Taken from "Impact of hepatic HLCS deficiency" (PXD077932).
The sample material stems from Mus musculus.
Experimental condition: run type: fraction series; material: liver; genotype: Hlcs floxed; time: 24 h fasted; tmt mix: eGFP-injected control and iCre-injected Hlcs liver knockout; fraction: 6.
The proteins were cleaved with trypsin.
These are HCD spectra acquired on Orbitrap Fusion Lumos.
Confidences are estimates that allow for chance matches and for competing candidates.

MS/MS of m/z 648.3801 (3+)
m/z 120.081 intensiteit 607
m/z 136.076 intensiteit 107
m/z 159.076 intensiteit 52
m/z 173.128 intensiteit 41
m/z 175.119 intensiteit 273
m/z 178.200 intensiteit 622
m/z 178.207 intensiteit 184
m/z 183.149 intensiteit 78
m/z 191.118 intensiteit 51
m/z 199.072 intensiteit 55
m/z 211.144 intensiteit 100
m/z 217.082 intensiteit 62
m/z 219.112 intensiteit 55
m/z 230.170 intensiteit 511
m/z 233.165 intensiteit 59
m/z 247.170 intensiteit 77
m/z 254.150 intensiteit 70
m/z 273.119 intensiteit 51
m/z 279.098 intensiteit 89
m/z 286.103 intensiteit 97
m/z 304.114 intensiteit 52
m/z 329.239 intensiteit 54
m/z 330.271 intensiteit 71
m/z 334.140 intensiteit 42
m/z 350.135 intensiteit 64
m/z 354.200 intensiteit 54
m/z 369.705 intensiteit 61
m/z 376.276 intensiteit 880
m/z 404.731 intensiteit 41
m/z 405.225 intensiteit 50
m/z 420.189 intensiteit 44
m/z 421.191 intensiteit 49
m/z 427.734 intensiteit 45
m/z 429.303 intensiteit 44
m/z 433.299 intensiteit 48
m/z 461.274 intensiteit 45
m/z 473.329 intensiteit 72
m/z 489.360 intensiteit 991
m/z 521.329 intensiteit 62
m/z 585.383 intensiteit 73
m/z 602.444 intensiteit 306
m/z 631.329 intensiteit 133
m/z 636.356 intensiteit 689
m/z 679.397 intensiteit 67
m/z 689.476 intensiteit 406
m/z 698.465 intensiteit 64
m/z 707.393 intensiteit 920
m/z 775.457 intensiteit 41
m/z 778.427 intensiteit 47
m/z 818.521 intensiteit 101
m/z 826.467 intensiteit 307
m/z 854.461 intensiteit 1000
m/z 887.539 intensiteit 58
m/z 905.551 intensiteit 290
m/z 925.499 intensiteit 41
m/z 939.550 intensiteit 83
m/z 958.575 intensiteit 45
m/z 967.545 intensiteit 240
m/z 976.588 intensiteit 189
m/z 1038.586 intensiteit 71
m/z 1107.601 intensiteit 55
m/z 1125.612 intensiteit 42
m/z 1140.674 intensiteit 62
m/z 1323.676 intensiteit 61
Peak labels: 376.276 [y1 +K[+229.1629]] | 489.360 [y2 +I] | 602.444 [y3 +L] | 689.476 [y4 +S] | 818.521 [y5 +E] | 905.551 [y6 +S] | 976.588 [y7 +A] | 521.329 [b2 +K[+229.1629]Y] | 636.356 [b3 +D] | 707.393 [b4 +A] | 354.200 [b4++] | 854.461 [b5 +F] | 427.734 [b5++] | 967.545 [b6 +L] | 1038.586 [b7 +A] | 1125.612 [b8 +S] | 887.539 [y6-H2O] | 958.575 [y7-H2O] | 1107.601 [b8-H2O] | 1323.676 [b10-H2O] | 330.271 [a1] | 679.397 [a4] | 826.467 [a5] | 939.550 [a6] | 159.076 [internal-AS] | 191.118 [internal-AF-CO] | 199.072 [internal-SE-H2O] | 217.082 [internal-SE] | 219.112 [internal-AF] | 279.098 [internal-YD] | 286.103 [internal-SES-H2O] | 304.114 [internal-SES] | 334.140 [internal-DAF] | 350.135 [internal-YDA] | 120.081 [Imm-F] | 136.076 [Imm-Y] | 230.170 [whole tag]
What it could be:
  K[+229.1629]YDAFLASESLIK[+229.1629] | 95%
Modified residues: a TMT 6/10/11-plex tag on K1 and a TMT 6/10/11-plex tag on K13
Theoretical neutral mass: 1942.1181 Da
Precursor mass error: +0.2 ppm
Explained intensity: 78%
Bond coverage: 11 of 12
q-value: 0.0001
Residues the ladder does not order: K1-Y2